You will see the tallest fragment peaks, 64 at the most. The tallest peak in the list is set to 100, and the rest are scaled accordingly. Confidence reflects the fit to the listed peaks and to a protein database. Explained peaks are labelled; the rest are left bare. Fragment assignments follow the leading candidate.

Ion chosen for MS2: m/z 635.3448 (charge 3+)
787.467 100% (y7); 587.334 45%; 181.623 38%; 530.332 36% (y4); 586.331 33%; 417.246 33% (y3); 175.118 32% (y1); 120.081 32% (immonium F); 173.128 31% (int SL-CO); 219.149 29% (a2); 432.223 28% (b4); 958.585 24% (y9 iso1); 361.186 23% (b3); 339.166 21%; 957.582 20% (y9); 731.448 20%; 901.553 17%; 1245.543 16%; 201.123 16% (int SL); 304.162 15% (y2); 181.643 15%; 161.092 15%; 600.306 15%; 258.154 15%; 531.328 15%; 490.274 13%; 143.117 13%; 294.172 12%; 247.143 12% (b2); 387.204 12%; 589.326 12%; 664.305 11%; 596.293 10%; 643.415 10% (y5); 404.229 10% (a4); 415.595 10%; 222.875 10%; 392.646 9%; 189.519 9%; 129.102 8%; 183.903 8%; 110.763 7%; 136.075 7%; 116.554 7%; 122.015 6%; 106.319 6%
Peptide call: VFNAVGGGTGSGLGSLLLER
Estimated confidence: 0.99
Modifications: none
Calculated monoisotopic mass: 1903.0163 Da
Intensity explained: 51%
Cleavages seen: 10 of 19
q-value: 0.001
Observed mass: 1903.013 Da
Order taken from the database: V1-F2, V5-S11, G12-L13, G14-S15

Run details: Sample: Arabidopsis thaliana. Sample conditions: genotype: DCS2 overexpression (YFP tag); treatment: immunoprecipitation bait DCS2 (YFP tag). The protease used was trypsin. Which instrument and fragmentation? Orbitrap Fusion and HCD.